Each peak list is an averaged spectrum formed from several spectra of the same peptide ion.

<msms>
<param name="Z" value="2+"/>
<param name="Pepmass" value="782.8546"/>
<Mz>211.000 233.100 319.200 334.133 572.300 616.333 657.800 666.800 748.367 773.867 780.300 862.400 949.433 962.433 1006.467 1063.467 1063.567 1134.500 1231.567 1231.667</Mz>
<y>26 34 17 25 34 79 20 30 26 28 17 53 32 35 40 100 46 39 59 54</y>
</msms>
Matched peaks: 748.367 y(8), 862.400 y(10) +GG, 949.433 y(11) +S, 1006.467 y(12) +G, 1063.467 y(13) +G, 1134.500 y(14) +A, 1231.567 y(15) +P, 666.800 y(16)²⁺ +T, 233.100 b(2) +TM, 334.133 b(3) +T, 657.800 y(16)-H2O²⁺, 773.867 precursor-H2O²⁺
Shortlist:
- TMTPAGGSGGGGLSDSGR: 90%
From protein: Leucine zipper putative tumor suppressor 3 (Lzts3, Q8K1Q4) | Organism: Rattus norvegicus | Order taken from the database: T1-M2, G11-R18

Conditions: Sample from Rattus norvegicus. MS/MS fragmentation: CID.